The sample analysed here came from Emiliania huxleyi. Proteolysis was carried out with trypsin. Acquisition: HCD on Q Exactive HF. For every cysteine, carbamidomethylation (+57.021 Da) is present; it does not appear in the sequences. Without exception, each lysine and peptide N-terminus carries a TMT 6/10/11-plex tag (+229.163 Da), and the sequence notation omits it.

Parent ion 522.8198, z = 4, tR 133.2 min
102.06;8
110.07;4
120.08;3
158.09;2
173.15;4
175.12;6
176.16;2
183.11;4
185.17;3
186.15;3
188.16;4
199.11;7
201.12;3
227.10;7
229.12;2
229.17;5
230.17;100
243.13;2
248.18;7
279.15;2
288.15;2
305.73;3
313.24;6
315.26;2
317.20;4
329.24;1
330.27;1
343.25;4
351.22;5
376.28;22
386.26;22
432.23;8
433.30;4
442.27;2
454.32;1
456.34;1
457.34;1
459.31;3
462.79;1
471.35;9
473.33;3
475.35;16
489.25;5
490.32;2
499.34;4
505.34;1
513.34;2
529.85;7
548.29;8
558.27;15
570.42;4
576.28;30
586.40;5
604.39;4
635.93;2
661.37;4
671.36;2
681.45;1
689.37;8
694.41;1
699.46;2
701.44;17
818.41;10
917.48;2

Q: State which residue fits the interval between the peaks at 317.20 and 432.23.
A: Delta = 115.03; match: aspartate (D) (residue mass 115.03).

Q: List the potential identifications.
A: SDGSIEVLKPEVK
Confidence in the match: 0.99

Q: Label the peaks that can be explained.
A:
mz,ion
230.17,cleaved tag
576.28,b4
376.28,y1
701.44,y4
475.35,y2
558.27,b4-H2O
818.41,b6
548.29,a4
432.23,b2
689.37,b5
102.06,immonium E
529.85,y5++
489.25,b3
351.22,y4++
586.40,y6++
570.42,internal-VLK
604.39,y3
661.37,a5
317.20,b1
699.46,internal-EVLK
917.48,b7
635.93,y7++
671.36,b5-H2O
694.41,b9++